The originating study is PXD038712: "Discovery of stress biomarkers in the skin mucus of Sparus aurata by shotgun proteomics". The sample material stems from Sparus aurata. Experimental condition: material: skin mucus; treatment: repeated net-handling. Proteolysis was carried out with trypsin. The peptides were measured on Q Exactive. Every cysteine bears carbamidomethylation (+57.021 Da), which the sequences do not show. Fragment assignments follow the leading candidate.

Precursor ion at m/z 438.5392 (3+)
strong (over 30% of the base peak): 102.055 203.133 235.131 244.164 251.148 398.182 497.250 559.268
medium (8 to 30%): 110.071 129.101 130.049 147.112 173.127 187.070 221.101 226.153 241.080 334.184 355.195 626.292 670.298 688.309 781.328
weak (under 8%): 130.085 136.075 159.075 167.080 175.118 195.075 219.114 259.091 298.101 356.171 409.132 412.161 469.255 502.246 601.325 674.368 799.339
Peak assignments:
244.164: y2
102.055: immonium E
398.182: b3
251.148: b2
559.268: y5
497.250: b4
355.195: y3-H2O
688.309: y6
129.101: y1-H2O
226.153: y2-H2O
147.112: y1
241.080: internal EE-H2O
110.071: immonium H
334.184: b3-CH4SO
187.070: internal EG
670.298: y6-H2O
626.292: b5
130.085: y1-NH3
799.339: y7-H2O
469.255: a4
159.075: internal EG-CO
259.091: internal EE
502.246: y4
Likeliest peptide: LHM(ox)VEEGEEPK
Conf.: high, 99%
Competing matches: none
Elemental formula: C55H88N14O21S
Calculated monoisotopic mass: 1312.5969 Da
Explained intensity: 73%
Bond coverage: 8 of 10
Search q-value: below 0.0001
Measured neutral mass: 1312.596 Da
Residues whose order the peaks leave open: L1-H2